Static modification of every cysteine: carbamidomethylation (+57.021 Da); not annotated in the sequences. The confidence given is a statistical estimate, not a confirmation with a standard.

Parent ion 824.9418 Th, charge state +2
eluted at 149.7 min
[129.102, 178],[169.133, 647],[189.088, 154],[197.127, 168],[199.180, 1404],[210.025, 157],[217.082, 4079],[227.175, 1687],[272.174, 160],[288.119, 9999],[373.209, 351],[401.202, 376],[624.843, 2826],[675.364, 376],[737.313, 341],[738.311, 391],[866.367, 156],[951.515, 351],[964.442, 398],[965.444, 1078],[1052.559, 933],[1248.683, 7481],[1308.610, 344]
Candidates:
1. SEALPVTYIIDDKGK [fairly confident]
Molecular formula: C74H121N17O25 | Monoisotopic mass: 1647.8720 Da | Bonds covered: 6 of 14 | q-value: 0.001 | Residues whose order the peaks leave open: S1-E2, P5-V6, Y8-I9, I10-K15
Interpreted peaks: 675.364 [y6], 951.515 [y8], 1052.559 [y9], 1248.683 [y11], 624.843 [y11^2], 217.082 [b2], 288.119 [b3], 401.202 [b4], 129.102 [y1-18], 189.088 [a2], 373.209 [a4], 169.133 [PV-28 internal], 197.127 [PV internal], 199.180 [II-28 internal], 227.175 [II internal]

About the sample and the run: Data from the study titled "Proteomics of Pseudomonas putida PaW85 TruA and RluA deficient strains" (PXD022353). Organism(s): Pseudomonas putida KT2440. Peptides were generated by digestion with trypsin. These spectra were measured on LTQ Orbitrap XL.